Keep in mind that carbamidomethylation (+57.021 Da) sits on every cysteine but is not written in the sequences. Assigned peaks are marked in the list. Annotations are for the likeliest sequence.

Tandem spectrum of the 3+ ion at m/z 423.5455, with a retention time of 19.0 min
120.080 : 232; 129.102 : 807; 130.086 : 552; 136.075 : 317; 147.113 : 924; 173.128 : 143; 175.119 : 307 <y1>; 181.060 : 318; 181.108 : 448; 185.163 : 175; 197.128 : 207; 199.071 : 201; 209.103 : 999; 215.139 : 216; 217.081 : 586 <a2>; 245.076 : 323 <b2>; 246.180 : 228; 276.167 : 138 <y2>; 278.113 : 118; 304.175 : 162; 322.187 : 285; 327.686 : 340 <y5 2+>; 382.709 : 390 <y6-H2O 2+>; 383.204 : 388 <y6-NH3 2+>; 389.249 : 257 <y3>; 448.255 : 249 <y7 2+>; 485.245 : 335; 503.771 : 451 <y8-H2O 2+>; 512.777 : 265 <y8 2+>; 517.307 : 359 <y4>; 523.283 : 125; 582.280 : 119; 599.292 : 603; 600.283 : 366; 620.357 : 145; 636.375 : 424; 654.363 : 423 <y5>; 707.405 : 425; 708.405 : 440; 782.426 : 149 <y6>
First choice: DEELQHQLTR, 99%
Mass error: -0.8 ppm | Bonds covered: 8 of 9 | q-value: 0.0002 | Taxon: Caenorhabditis elegans | Observed mass: 1267.615 Da | Order not fixed by the main ion series: D1-E2

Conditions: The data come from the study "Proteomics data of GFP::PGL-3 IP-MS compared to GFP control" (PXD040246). The analysed material came from Caenorhabditis elegans. Recorded for this sample: material: embryos; treatment: heat stress (26 °C); extract: GFP-Trap immunoprecipitation. The peptides result from digestion with trypsin. Instrument: Orbitrap Exploris 480 (fragmentation by HCD).